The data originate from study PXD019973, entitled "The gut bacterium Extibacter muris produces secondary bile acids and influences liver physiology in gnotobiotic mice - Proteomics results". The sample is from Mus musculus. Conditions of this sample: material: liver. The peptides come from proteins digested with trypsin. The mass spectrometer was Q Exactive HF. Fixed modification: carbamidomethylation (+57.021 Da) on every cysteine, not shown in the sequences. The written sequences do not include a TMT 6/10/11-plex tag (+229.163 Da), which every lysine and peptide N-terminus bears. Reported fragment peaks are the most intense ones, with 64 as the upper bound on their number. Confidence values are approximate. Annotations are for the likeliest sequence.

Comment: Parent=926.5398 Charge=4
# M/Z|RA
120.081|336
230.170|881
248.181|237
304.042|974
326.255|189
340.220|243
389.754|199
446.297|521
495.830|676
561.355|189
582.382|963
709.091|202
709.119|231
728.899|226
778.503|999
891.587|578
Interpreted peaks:
- 778.50: b6
- 582.38: b4
- 230.17: whole tag
- 891.59: b7
- 120.08: F immonium
Ranked matches:
- VGPVPVLVMSLLFIAAVFMLHIWGKYTRS 60%
- something else 40%